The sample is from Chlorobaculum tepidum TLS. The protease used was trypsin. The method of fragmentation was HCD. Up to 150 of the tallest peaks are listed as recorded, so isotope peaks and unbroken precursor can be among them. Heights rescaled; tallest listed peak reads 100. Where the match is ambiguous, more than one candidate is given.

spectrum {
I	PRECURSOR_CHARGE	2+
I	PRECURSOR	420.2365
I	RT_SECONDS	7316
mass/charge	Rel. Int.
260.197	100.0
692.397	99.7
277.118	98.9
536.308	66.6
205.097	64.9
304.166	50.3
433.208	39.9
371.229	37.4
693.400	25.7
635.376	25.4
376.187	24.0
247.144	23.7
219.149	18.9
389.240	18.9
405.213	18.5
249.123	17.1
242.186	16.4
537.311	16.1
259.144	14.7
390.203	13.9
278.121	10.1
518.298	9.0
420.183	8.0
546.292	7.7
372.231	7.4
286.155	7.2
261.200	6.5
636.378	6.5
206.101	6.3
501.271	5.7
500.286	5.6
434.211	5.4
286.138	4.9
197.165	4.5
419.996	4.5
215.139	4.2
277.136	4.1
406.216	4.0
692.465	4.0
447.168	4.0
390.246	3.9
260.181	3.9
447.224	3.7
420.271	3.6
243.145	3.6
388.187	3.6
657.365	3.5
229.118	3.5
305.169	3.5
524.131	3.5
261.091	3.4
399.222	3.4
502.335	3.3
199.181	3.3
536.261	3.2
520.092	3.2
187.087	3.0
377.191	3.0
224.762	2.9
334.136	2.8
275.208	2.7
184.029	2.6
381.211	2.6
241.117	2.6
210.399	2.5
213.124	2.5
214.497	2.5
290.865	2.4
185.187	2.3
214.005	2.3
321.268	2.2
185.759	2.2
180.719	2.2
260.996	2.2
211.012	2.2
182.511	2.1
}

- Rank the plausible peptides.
  FGVFELK
Confidence: confident, 99%

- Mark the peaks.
  b2-18 = 187.087, b2 = 205.097, b2 M+1 = 206.101, internal VF-28 = 219.149, y2-18 = 242.186, internal VF = 247.144, internal FE-28 = 249.123, y2 = 260.197, y2 M+1 = 261.200, internal FE = 277.118, internal FE M+1 = 278.121, b3-18 = 286.155, b3 = 304.166, b3 M+1 = 305.169, y3-18 = 371.229, y3-18 M+1 = 372.231, internal VFE = 376.187, internal VFE M+1 = 377.191, y3 = 389.240, internal FEL = 390.203, y3 M+1 = 390.246, internal GVFE = 433.208, internal GVFE M+1 = 434.211, y4-18 = 518.298, y4 = 536.308, y4 M+1 = 537.311, y5 = 635.376, y5 M+1 = 636.378, y6 = 692.397, y6 M+1 = 693.400

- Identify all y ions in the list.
  y2, y3, y4, y5 and y6.

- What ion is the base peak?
  It is y2 at m/z 260.197: the last 2 residues (LK), charge 1+.

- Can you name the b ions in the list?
  b2 and b3.